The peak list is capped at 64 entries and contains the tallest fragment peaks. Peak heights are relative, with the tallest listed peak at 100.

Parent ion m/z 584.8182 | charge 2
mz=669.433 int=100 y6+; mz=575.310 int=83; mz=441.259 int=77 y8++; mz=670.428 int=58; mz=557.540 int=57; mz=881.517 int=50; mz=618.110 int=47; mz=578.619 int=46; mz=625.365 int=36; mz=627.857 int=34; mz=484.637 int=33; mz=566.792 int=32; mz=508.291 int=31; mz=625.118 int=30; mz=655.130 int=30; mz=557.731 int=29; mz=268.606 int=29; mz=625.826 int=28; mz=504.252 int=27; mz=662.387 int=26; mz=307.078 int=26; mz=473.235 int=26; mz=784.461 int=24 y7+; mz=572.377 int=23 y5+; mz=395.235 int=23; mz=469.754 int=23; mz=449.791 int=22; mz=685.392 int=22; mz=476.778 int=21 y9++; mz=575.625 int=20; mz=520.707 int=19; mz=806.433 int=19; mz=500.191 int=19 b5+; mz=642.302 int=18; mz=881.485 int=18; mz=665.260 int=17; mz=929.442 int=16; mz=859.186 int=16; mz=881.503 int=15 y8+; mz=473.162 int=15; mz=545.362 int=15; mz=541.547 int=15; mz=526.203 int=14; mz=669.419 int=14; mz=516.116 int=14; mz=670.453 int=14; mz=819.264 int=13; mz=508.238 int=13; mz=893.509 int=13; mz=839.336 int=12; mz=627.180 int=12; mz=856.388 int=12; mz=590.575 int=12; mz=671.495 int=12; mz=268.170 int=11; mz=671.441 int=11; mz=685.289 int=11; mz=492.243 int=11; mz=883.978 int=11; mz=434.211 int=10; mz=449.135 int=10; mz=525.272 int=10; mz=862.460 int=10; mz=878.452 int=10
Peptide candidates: {"(+42.01)-SSAPDPPTVKK": "99%"}
Modified residues: acetylation on the N-terminus; Elemental formula: C51H85N13O18; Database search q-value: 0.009; Protein's organism: Mus musculus; Order not shown by the fragments: S1-S2, P7-K11

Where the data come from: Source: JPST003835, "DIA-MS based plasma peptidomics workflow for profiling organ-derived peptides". This sample is of Mus musculus origin. The analysis was done without digesting the sample with a protease. Measurements were performed with timsTOF HT as the instrument.